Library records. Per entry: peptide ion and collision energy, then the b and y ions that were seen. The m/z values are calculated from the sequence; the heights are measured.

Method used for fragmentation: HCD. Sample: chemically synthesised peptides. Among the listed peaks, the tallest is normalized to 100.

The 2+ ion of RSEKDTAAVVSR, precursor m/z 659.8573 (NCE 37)
175.119 77 y1
244.140 17 b2
262.151 18 y2
373.183 15 b3
430.217 31 b8²⁺
479.751 23 b9²⁺
501.278 17 b4
529.285 18 b10²⁺
616.305 65 b5
703.410 100 y7
818.437 18 y8
946.532 25 y9
958.495 23 b9
1075.574 16 y10
1144.596 22 b11
1162.606 46 y11

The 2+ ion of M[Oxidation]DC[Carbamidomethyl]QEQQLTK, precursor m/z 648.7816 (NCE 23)
147.113 56 y1
248.160 100 y2
263.070 55 b2
361.245 54 y3
423.100 43 b3
489.303 48 y4
517.750 42 y8²⁺
551.159 28 b4
575.264 4 y9²⁺
617.362 44 y5
680.201 36 b5
746.404 58 y6
808.260 21 b6
874.463 47 y7
936.319 23 b7
1034.494 49 y8
1049.403 35 b8
1149.521 16 y9
1150.450 24 b9

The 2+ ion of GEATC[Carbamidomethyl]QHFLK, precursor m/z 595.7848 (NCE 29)
147.113 55 y1
187.071 100 b2
258.108 33 b3
260.197 27 y2
359.156 11 b4
407.265 28 y3
416.710 13 y6²⁺
467.234 44 y7²⁺
502.753 91 y8²⁺
544.324 25 y4
567.274 13 y9²⁺
672.383 20 y5
784.304 15 b7
832.413 59 y6
931.373 19 b8
933.461 65 y7
1004.498 65 y8
1044.457 19 b9

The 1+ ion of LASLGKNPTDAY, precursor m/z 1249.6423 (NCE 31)
182.081 2 y1
185.128 8 b2
253.118 2 y2
272.160 34 b3
385.245 9 b4
442.266 12 b5
469.193 2 y4
566.246 36 y5
570.361 26 b6
680.289 11 y6
684.404 100 b7
781.457 5 b8
808.384 8 y7
865.405 15 y8
882.504 5 b9
978.489 5 y9
997.531 14 b10
1065.521 7 y10
1068.568 13 b11
1136.558 1 y11

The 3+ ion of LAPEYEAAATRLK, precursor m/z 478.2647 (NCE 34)
147.113 11 y1
185.128 63 b2
259.176 5 y4²⁺
260.197 5 y2
294.695 21 y5²⁺
330.214 18 y6²⁺
365.732 15 y7²⁺
411.224 15 b4
416.298 11 y3
430.253 10 y8²⁺
511.785 48 y9²⁺
517.346 58 y4
576.306 39 y10²⁺
588.383 94 y5
624.833 100 y11²⁺
659.420 68 y6
660.351 6 y12²⁺
730.457 68 y7
859.500 35 y8
1022.563 50 y9
1151.605 18 y10

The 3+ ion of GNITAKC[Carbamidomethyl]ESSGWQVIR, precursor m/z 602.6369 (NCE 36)
172.072 73 b2
175.119 49 y1
285.156 10 b3
288.203 23 y2
351.208 3 y5²⁺
386.203 10 b4
387.271 58 y3
515.330 100 y4
675.335 35 y11²⁺
701.409 39 y5
710.854 9 y12²⁺
745.366 8 b7
758.431 75 y6
761.378 19 y13²⁺
817.920 4 y14²⁺
845.463 58 y7
932.495 66 y8
1061.537 44 y9
1105.494 3 b11
1221.568 76 y10
1349.663 8 y11

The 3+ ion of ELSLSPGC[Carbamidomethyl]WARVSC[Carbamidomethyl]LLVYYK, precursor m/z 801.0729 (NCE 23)
243.134 9 b2
330.166 5 b3
443.250 1 b4
473.239 1 y3
530.282 5 b5
686.376 2 y11²⁺
779.416 4 y12²⁺
887.942 4 y14²⁺
936.468 100 y15²⁺
979.984 52 y16²⁺
1036.526 10 y17²⁺
1080.042 36 y18²⁺

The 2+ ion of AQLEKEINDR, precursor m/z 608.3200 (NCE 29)
175.119 31 y1
200.103 100 b2
290.146 2 y2
313.187 23 b3
387.709 11 y6²⁺
404.189 14 y3
442.230 10 b4
452.230 7 y7²⁺
508.772 61 y8²⁺
517.273 23 y4
570.325 2 b5
572.801 17 y9²⁺
646.315 57 y5
699.367 7 b6
774.410 65 y6
812.451 2 b7
903.453 65 y7
1016.537 84 y8
1041.521 9 b9

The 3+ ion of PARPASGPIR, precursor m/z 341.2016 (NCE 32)
163.103 5 b3²⁺
169.097 13 b2
175.119 37 y1
193.132 7 y3²⁺
288.203 11 y2
319.174 6 b7²⁺
325.198 8 b3
349.203 9 y7²⁺
385.256 20 y3
427.254 9 y8²⁺
442.277 19 y4
462.772 100 y9²⁺
493.288 6 b5
529.309 26 y5
600.346 12 y6
637.342 14 b7
697.399 64 y7

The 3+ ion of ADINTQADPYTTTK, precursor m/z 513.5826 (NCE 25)
147.113 7 y1
187.071 48 b2
248.160 10 y2
300.155 15 b3
355.690 73 y6²⁺
413.203 12 y7²⁺
414.198 20 b4
450.256 13 y4
515.246 28 b5
613.319 5 y5
643.305 38 b6
710.372 100 y6
714.342 13 b7
825.399 17 y7
829.369 12 b8
896.436 23 y8

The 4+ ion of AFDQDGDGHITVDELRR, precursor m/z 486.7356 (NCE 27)
175.119 5 y1
219.113 30 b2
222.656 11 y3²⁺
287.177 14 y4²⁺
334.140 7 b3
344.690 1 y5²⁺
380.216 2 y9³⁺
394.225 2 y6²⁺
399.223 14 y10³⁺
437.565 1 y11³⁺
444.749 12 y7²⁺
456.572 20 y12³⁺
494.915 31 y13³⁺
501.291 16 y8²⁺
537.601 15 y14³⁺
569.820 5 y9²⁺
573.347 4 y4
575.943 71 y15³⁺
598.331 32 y10²⁺
624.966 8 y16³⁺
655.844 9 y11²⁺
684.355 52 y12²⁺
741.868 100 y13²⁺
805.898 4 y14²⁺
863.411 3 y15²⁺

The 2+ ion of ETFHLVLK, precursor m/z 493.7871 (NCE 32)
147.113 100 y1
231.098 10 b2
260.197 39 y2
305.208 10 y5²⁺
359.265 10 y3
378.742 15 y6²⁺
429.266 13 y7²⁺
472.349 20 y4
515.225 9 b4
609.408 19 y5
628.309 12 b5
727.377 18 b6
756.477 15 y6
840.461 9 b7

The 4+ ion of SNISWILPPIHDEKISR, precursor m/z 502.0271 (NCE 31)
175.119 2 y1
202.082 8 b2
315.166 3 b3
316.690 2 y5²⁺
375.235 2 y3
397.888 12 y10³⁺
402.198 1 b4
442.733 8 y7²⁺
499.275 2 y8²⁺
503.330 1 y4
547.801 26 y9²⁺
588.278 4 b5
596.328 100 y10²⁺
632.373 3 y5
652.870 10 y11²⁺
701.362 5 b6
709.412 2 y12²⁺
747.400 3 y6
884.458 5 y7
997.543 1 y8
1094.595 5 y9

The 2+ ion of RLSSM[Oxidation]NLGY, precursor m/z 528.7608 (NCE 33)
182.081 54 y1
239.103 44 y2
270.192 3 b2
296.150 5 b5²⁺
352.187 2 y3
353.171 14 b6²⁺
357.224 5 b3
409.713 7 b7²⁺
438.224 2 b8²⁺
444.257 8 b4
591.292 34 b5
705.335 100 b6
818.419 28 b7
875.440 26 b8